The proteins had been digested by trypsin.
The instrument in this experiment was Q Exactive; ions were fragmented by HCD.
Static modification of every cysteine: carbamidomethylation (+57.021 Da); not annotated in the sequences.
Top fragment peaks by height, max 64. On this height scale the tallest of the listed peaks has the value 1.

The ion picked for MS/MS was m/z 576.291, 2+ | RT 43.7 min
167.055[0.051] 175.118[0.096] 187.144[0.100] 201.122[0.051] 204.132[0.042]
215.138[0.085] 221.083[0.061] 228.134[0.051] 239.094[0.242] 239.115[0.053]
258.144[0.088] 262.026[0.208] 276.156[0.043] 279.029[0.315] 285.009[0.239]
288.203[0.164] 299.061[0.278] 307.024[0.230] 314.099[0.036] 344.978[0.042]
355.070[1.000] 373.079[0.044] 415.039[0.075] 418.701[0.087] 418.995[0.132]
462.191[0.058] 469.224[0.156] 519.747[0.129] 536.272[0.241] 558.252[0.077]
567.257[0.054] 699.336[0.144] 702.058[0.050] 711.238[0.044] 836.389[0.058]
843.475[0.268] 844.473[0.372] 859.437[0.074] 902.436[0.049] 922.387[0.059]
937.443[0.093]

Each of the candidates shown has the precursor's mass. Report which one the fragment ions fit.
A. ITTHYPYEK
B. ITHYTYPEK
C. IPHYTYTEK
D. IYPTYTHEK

A, peptide ITTHYPYEK. Matching b and y ions: 9 for A, 6 for B, 2 for C and 2 for D.

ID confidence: 99%
Peaks accounted for: {"y2": 276.156, "y4": 536.272, "y5": 699.336, "y6": 836.389, "y6^2": 418.701, "y7": 937.443, "y7^2": 469.224, "y8^2": 519.747, "b2": 215.138, "y2-18": 258.144, "a2": 187.144}